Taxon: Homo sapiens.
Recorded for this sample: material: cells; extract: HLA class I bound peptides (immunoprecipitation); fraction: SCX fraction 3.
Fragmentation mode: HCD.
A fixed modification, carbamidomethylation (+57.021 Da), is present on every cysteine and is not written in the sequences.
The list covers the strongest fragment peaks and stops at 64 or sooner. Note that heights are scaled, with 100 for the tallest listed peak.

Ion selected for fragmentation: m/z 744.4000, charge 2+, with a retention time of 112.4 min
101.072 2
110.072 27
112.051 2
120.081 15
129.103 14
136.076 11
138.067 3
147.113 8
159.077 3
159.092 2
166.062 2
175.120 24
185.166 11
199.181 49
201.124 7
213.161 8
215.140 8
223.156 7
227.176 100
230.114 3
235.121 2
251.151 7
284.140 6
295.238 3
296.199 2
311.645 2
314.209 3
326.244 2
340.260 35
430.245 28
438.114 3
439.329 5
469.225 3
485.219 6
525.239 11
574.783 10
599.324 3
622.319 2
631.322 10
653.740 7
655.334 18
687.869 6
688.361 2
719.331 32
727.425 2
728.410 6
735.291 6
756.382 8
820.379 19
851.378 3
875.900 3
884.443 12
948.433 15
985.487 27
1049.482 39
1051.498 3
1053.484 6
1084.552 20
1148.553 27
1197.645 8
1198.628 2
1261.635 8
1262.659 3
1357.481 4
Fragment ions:
y1 +R: 175.120
y3 +YM[+15.9949]: 485.219
y5 +PH: 719.331
y6 +T: 820.379
y7 +Q: 948.433
y8 +T: 1049.482
y9 +V: 1148.553
y9^2: 574.783
y10 +I: 1261.635
y10^2: 631.322
y11^2 +L: 687.869
b2 +IL: 227.176
b3 +I: 340.260
b4 +V: 439.329
y5-CH4SO: 655.334
y6-CH4SO: 756.382
y7-CH4SO: 884.443
y8-CH4SO: 985.487
y9-CH4SO: 1084.552
y10-CH4SO: 1197.645
y10-CH4SO^2: 599.324
y10-H2O^2: 622.319
a2: 199.181
internal IV-CO: 185.166
internal VT: 201.124
internal IV: 213.161
internal TQ: 230.114
internal PH: 235.121
internal IVT-H2O: 296.199
internal IVT: 314.209
internal LIV: 326.244
immonium Q: 101.072
immonium H: 110.072
immonium Y: 136.076
Sequence: ILIVTQTPHYM[+15.9949]R
Probability correct: 90%
Other candidates: -
Mods: oxidation on M11
Chemical formula: C67H110N18O18S
Calculated mass: 1486.7966 Da
Error: -7.5 ppm
Explained intensity: 76%
Organism: Homo sapiens
Measured neutral mass: 1486.785 Da
Order not shown by the fragments: P8-H9, Y10-M11